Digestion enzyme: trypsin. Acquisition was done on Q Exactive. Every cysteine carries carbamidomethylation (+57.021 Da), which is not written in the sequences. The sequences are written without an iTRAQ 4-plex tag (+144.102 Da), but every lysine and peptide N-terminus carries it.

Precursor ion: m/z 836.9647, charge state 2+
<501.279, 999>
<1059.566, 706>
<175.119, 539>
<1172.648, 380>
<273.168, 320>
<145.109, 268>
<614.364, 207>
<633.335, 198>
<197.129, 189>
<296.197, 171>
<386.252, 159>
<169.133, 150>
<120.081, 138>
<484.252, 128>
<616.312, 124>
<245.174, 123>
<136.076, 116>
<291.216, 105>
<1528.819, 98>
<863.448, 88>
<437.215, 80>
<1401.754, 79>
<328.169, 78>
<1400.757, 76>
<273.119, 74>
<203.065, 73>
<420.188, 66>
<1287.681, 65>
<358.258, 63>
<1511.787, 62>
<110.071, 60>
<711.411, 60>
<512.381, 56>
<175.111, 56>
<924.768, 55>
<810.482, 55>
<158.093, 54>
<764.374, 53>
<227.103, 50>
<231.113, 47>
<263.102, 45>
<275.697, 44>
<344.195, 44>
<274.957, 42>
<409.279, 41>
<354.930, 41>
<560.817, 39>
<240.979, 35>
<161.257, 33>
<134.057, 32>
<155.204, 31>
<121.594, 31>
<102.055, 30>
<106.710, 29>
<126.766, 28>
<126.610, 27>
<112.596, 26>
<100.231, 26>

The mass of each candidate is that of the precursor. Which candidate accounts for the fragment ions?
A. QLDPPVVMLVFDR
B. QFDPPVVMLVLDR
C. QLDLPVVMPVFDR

C
b and y ions matched in the spectrum: 8 for A, 3 for B and 15 for C.

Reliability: firm, 99%
Labelled peaks:
175.119: y1
437.215: y3
633.335: y5
764.374: y6
863.448: y7
1059.566: y9
1172.648: y10
1287.681: y11
1400.757: y12
273.168: b1
386.252: b2
501.279: b3
614.364: b4
711.411: b5
810.482: b6
158.093: y1-NH3
273.119: y2-NH3
420.188: y3-NH3
616.312: y5-NH3
484.252: b3-NH3
245.174: a1
358.258: a2
169.133: internal PV-CO
197.129: internal PV
263.102: internal FD
296.197: internal PVV
328.169: internal VMP
344.195: internal PVF
409.279: internal LPVV
120.081: imm. F
145.109: tag ion
1401.754: y12 isotope